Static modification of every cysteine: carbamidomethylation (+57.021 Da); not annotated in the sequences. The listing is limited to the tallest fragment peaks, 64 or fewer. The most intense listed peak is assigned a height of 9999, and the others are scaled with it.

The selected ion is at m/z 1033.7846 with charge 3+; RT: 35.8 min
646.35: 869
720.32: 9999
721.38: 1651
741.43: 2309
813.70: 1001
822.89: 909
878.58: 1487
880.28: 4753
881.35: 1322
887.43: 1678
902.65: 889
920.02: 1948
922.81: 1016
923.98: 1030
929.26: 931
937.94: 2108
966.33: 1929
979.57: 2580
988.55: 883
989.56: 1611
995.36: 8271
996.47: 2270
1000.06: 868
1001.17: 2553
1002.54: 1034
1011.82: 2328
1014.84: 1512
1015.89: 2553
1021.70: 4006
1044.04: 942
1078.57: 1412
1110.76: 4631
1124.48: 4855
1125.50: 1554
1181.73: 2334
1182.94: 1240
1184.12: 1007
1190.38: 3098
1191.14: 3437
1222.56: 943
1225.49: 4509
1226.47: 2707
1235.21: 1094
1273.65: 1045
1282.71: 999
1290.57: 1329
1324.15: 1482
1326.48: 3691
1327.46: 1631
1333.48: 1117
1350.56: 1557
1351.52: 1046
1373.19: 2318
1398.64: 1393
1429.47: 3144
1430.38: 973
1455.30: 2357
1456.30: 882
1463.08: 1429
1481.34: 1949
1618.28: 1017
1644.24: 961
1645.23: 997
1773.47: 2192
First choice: IQIFEKGDFSGQMYETTEDCPSTMER
Reliability: 99%
Competing matches: -
Modifications: only the fixed ones
Calculated mass: 3098.3307 Da
Precursor error: +0.4 ppm
Bond coverage: 16 of 25
Source protein: Gamma-crystallin S (Crygs, P0C5E9)
Species: Rattus norvegicus
Residues whose order the peaks leave open: I1-Q2, F4-E5, K6-F9, S10-G11, M13-Y14, P21-S22, T23-M24
Fragment ions:
720.32 → y6
721.38 → y6 isotope
741.43 → b13++ or b6-H2O
822.89 → b14++
878.58 → b15-H2O++
880.28 → y7
881.35 → y7 isotope
887.43 → b15++
937.94 → b16++
979.57 → b17-H2O++
988.55 → b17++
995.36 → y8
996.47 → y8 isotope
1011.82 → y17++
1044.04 → b18-H2O++
1078.57 → b9
1110.76 → b19++
1124.48 → y9
1125.50 → y9 isotope
1190.38 → b20++
1222.56 → b11
1225.49 → y10
1226.47 → y10 isotope
1235.21 → y21++
1273.65 → b22-H2O++
1282.71 → b22++
1324.15 → b23-H2O++
1326.48 → y11
1327.46 → y11 isotope
1333.48 → b23++ or b12-NH3
1350.56 → b12
1351.52 → b12 isotope
1373.19 → y23++
1398.64 → b24++
1429.47 → y24++
1463.08 → b25++

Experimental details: The biological source of the sample is Rattus norvegicus. The sample: strain: Brown Norway; material: retina. The proteins were cleaved with trypsin. Spectra were acquired on LTQ Orbitrap Velos. The fragment scans are low resolution (about ±0.5 m/z).